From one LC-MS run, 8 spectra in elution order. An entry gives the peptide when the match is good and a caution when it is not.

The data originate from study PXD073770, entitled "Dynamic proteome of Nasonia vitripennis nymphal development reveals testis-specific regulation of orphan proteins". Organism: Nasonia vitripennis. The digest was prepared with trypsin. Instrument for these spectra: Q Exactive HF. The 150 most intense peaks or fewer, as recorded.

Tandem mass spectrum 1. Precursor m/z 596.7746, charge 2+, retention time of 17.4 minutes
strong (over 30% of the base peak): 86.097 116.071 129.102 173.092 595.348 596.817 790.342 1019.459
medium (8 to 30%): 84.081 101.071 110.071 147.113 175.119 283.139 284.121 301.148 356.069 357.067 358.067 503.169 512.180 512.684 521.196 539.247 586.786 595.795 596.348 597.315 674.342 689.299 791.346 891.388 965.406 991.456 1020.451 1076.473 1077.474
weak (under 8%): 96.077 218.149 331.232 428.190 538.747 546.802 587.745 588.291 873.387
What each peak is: 116.071 -> y1 +P; 173.092 -> y2 +G; 301.148 -> y3 +Q; 689.299 -> b6; 790.342 -> b7 +T; 891.388 -> b8 +T; 1019.459 -> b9 +Q; 1076.473 -> b10 +G; 538.747 -> b10^2+; 283.139 -> y3-18; 284.121 -> y3-17; 873.387 -> b8-18; 991.456 -> a9; 101.071 -> Q immonium; 539.247 -> b10^2+ iso1; 791.346 -> b7 iso1; 1077.474 -> b10 iso1
Leading candidate: C[Carbamidomethyl]RGESVTTQGP as its M+1 isotope, 0.99
Bonds covered: 5 of 10
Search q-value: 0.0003
Measured neutral mass: 1191.535 Da (M+1 peak)
Residues the ladder does not order: C1-V6

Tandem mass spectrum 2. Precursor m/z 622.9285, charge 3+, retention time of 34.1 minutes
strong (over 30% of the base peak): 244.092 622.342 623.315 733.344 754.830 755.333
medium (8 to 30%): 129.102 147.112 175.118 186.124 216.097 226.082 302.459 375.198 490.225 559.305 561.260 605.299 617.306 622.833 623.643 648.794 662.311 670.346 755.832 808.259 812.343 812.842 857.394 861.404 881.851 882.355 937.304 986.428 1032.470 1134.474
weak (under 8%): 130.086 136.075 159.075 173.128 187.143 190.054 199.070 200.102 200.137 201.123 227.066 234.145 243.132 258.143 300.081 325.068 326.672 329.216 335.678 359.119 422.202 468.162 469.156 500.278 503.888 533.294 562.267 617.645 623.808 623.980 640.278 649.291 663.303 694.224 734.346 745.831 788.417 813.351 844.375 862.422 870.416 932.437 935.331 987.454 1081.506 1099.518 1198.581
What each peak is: 175.118 -> y1 +R; 375.198 -> y3 +AE; 490.225 -> y4 +D; 561.260 -> y5 +A; 662.311 -> y6 +T; 733.344 -> y7 +A; 861.404 -> y8 +Q; 932.437 -> y9 +A; 648.794 -> y12^2+ +VNE[Cation:Na]; 754.830 -> y14^2+ +PD; 812.343 -> y15^2+ +D; 244.092 -> b2 +NE; 359.119 -> b3 +D; 935.331 -> b8; 844.375 -> y8-17; 422.202 -> y8-18^2+; 640.278 -> y12-17^2+; 745.831 -> y14-18^2+; 226.082 -> b2-18; 227.066 -> b2-17; 216.097 -> a2; 200.102 -> internal AQ; 562.267 -> y5 iso1; 649.291 -> y12^2+ iso1; 734.346 -> y7 iso1; 755.333 -> y14^2+ iso1; 755.832 -> y14^2+ iso2; 812.842 -> y15^2+ iso1
Leading candidate: NEDPDVNEAQATADAER plus a sodium ion in place of a proton (+21.982 Da), site not determined, 0.90
Measured neutral mass: 1865.764 Da

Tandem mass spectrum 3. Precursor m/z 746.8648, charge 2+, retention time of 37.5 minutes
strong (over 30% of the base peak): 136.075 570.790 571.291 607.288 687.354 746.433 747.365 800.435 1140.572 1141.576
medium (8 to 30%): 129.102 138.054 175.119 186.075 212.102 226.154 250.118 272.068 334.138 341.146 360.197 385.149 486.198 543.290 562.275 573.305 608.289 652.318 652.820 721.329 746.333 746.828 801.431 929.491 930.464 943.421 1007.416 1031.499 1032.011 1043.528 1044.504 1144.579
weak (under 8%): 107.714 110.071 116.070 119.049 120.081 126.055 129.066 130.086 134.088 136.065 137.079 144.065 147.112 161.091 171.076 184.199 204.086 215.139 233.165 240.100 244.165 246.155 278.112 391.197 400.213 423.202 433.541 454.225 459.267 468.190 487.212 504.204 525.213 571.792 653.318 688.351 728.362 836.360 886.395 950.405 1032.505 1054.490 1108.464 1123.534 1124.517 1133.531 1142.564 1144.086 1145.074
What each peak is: 175.119 -> y1 +R; 246.155 -> y2 +A; 360.197 -> y3 +N; 459.267 -> y4 +V; 573.305 -> y5 +N; 687.354 -> y6 +N; 800.435 -> y7 +L; 929.491 -> y8 +E; 1043.528 -> y9 +N; 1140.572 -> y10 +P; 570.790 -> y10^2+; 652.318 -> y11^2+ +Y; 1123.534 -> y10-17; 562.275 -> y10-17^2+; 171.076 -> b2-18; 334.138 -> b3-18; 161.091 -> a2; 212.102 -> internal PN; 341.146 -> internal PNE; 454.225 -> internal PNEL; 504.204 -> internal YPNE; 136.075 -> Y immonium; 137.079 -> Y immonium iso1; 571.291 -> y10^2+ iso1; 571.792 -> y10^2+ iso2; 652.820 -> y11^2+ iso1; 653.318 -> y11^2+ iso2; 688.351 -> y6 iso1; 801.431 -> y7 iso1; 1141.576 -> y10 iso1
Leading candidate: STYPNELNNVNAR as its M+1 isotope, 0.99
Bonds covered: 11 of 12
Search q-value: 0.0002
Measured neutral mass: 1491.715 Da (M+1 peak)
Residues the ladder does not order: S1-T2

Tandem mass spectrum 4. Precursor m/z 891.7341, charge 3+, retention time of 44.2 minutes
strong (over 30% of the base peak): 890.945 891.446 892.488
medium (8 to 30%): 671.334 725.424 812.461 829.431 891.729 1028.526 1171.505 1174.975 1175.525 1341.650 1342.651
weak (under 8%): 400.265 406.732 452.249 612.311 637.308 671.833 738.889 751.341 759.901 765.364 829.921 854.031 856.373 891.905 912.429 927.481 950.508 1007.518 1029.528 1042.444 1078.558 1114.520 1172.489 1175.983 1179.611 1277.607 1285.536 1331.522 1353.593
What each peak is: 400.265 -> y3 +RPK; 725.424 -> y6 +PID; 812.461 -> y7 +S; 406.732 -> y7^2+; 927.481 -> y8 +D; 1028.526 -> y9 +T; 1341.650 -> y12 +PSE; 671.334 -> y12^2+; 751.341 -> y13^2+ +C[Carbamidomethyl]; 1174.975 -> y20^2+; 856.373 -> b7; 1042.444 -> b9 +GE; 1171.505 -> b10 +E; 1331.522 -> b11 +C[Carbamidomethyl]; 671.833 -> y12^2+ iso1; 1029.528 -> y9 iso1; 1342.651 -> y12 iso1
Leading candidate: LPINC[Carbamidomethyl]EEGEEC[Carbamidomethyl]PSETDSPIDRPK as its M+1 isotope, 0.90
Bonds covered: 10 of 22
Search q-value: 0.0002
Measured neutral mass: 2672.180 Da (M+1 peak)
Residues the ladder does not order: L1-I3, N4-E7, G8-E9, P12-E14, P18-D20, R21-K23

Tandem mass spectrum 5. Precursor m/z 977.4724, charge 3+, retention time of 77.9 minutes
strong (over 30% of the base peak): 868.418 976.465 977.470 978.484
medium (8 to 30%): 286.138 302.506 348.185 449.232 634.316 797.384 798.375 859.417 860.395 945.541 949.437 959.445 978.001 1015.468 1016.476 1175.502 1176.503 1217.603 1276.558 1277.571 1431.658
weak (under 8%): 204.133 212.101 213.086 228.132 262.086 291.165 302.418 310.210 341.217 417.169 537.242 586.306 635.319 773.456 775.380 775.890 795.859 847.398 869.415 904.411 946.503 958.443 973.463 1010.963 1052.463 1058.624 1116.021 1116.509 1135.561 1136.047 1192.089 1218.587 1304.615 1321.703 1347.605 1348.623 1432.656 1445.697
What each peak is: 204.133 -> y2 +GK; 291.165 -> y3 +S; 348.185 -> y4 +G; 449.232 -> y5 +T; 634.316 -> y7 +GQ; 797.384 -> y8 +Y; 868.418 -> y9 +A; 1015.468 -> y10 +F; 1175.502 -> y11 +C[Carbamidomethyl]; 1276.558 -> y12 +T; 1347.605 -> y13 +A; 773.456 -> b7; 945.541 -> b9 +AT; 1058.624 -> b10 +I; 262.086 -> internal TC[Carbamidomethyl]; 310.210 -> internal PLV; 635.319 -> y7 iso1; 869.415 -> y9 iso1; 1016.476 -> y10 iso1; 1176.503 -> y11 iso1; 1277.571 -> y12 iso1
Leading candidate: YTAKPLVATIFDGGM[Oxidation]ATC[Carbamidomethyl]FAYGQTGSGK as its M+2 isotope, 0.99
Bonds covered: 14 of 27
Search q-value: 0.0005
Measured neutral mass: 2929.395 Da (M+2 peak)
Residues the ladder does not order: Y1-V7, A8-T9, F11-M15, G22-Q23, G27-K28

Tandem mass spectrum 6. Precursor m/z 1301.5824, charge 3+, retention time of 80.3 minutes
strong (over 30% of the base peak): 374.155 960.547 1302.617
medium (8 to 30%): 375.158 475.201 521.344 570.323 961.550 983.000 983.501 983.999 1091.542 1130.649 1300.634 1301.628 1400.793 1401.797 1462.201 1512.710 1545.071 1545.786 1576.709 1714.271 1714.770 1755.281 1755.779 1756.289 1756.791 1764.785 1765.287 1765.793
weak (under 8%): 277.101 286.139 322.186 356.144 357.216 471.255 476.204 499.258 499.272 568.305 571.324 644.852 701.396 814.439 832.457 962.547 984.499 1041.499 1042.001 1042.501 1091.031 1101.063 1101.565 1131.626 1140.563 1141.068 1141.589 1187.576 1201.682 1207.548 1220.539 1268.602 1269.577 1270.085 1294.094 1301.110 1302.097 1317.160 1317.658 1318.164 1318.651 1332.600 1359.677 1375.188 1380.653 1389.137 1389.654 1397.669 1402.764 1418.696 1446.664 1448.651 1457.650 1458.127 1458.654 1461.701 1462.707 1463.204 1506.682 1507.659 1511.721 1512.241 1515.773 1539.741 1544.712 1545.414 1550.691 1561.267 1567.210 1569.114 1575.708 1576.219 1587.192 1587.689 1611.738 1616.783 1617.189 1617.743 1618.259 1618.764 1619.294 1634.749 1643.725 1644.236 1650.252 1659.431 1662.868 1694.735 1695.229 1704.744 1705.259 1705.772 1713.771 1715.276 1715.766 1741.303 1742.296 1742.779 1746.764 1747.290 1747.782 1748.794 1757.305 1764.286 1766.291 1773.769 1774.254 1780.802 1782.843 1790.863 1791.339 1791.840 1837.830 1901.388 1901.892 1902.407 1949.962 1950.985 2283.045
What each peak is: 277.101 -> y2 +EE; 374.155 -> y3 +P; 475.201 -> y4 +T; 1457.650 -> y26^2+; 1550.691 -> y28^2+ +SV; 1694.735 -> y30^2+ +C[Carbamidomethyl]Q; 1773.769 -> y32^2+ +GT; 1220.539 -> y33^3+ +L; 1332.600 -> b24^2+; 1389.137 -> b25^2+ +I; 1446.664 -> b26^2+ +N[Deamidated]; 1764.785 -> b32^2+; 356.144 -> y3-18; 1448.651 -> y26-18^2+; 1380.653 -> b25-17^2+; 286.139 -> internal VEG; 375.158 -> y3 iso1; 476.204 -> y4 iso1; 1695.229 -> y30^2+ iso1; 1765.287 -> b32^2+ iso1; 1765.793 -> b32^2+ iso2; 1766.291 -> b32^2+ iso3
Leading candidate: EILGTC[Carbamidomethyl]QSVGC[Carbamidomethyl]TVEGRPPHDIIDEIN[Deamidated]SGDFETPEE as its M+1 isotope, 0.80 or EILGTC[Carbamidomethyl]Q[Deamidated]SVGC[Carbamidomethyl]TVEGRPPHDIIDEINSGDFETPEE as its M+1 isotope, 0.05
Measured neutral mass: 3901.725 Da (M+1 peak)

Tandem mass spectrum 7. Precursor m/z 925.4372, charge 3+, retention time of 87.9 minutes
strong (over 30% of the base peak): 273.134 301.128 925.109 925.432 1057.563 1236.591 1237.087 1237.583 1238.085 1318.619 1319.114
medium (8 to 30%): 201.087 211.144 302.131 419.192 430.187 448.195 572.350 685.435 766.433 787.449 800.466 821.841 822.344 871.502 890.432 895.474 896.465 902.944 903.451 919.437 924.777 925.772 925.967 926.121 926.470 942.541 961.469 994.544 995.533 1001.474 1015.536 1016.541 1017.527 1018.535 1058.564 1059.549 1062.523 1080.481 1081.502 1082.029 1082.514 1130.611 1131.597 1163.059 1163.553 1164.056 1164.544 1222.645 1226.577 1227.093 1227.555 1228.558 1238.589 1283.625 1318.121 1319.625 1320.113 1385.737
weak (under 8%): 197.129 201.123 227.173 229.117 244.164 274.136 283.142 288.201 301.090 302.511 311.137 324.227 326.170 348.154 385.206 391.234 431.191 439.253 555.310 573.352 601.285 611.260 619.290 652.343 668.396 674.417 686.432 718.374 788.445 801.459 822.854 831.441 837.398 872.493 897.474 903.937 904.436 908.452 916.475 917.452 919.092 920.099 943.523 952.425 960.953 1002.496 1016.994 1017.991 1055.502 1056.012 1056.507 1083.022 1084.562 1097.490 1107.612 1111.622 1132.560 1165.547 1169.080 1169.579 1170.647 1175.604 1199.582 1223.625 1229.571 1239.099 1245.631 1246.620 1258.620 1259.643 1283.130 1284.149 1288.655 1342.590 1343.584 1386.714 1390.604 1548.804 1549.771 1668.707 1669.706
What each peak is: 288.201 -> y2 +LR; 572.350 -> y5 +GNL; 685.435 -> y6 +L; 800.466 -> y7 +D; 871.502 -> y8 +A; 942.541 -> y9 +A; 1057.563 -> y10 +D; 1170.647 -> y11 +I; 201.087 -> b2 +AE; 348.154 -> b3 +F; 419.192 -> b4 +A; 1097.490 -> b10-18; 919.092 -> p-18^3+; 925.109 -> p^3+; 573.352 -> y5 iso1; 686.432 -> y6 iso1; 1058.564 -> y10 iso1
Leading candidate: AEFAFSIYDADGSN[Deamidated]NIDAADLGNLLR as its M+1 isotope, 0.50 or AEFAFSIYDADGSNN[Deamidated]IDAADLGNLLR as its M+1 isotope, 0.40
Measured neutral mass: 2773.290 Da (M+1 peak)

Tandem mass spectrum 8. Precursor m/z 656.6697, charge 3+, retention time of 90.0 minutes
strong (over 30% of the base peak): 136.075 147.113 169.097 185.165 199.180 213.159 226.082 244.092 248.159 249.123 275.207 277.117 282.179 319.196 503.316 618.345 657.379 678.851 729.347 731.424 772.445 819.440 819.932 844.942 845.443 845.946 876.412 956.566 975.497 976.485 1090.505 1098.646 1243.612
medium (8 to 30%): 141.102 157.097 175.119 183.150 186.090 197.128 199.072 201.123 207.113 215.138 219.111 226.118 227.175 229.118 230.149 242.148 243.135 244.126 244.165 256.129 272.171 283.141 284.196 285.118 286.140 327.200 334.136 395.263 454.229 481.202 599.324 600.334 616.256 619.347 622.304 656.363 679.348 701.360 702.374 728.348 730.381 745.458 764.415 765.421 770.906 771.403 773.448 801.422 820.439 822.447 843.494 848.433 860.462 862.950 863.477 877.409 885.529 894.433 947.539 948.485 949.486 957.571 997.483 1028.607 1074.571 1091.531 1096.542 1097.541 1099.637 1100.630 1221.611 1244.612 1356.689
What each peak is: 147.113 -> y1 +K; 248.159 -> y2 +T; 319.196 -> y3 +A; 503.316 -> y5 +AI; 618.345 -> y6 +D; 731.424 -> y7 +I; 860.462 -> y8 +E; 997.483 -> y9 +D[Cation:Na]; 1096.542 -> y10 +V; 1243.612 -> y11 +F; 622.304 -> y11^2+; 1356.689 -> y12 +I; 678.851 -> y12^2+; 770.906 -> y14^2+ +AI; 819.440 -> y15^2+ +P; 862.950 -> y16^2+ +S; 244.092 -> b2 +EN; 230.149 -> y2-18; 600.334 -> y6-18; 226.082 -> b2-18; 481.202 -> b5-18; 1090.505 -> b10-18; 256.129 -> internal SPA; 282.179 -> internal PAI; 395.263 -> internal PAII; 619.347 -> y6 iso1; 679.348 -> y12^2+ iso1; 771.403 -> y14^2+ iso1; 1097.541 -> y10 iso1; 1244.612 -> y11 iso1
Leading candidate: ENSPAIIFVDEIDAIATK with a sodium ion in place of a proton (+21.982 Da); the site is not settled, 0.90
Measured neutral mass: 1966.987 Da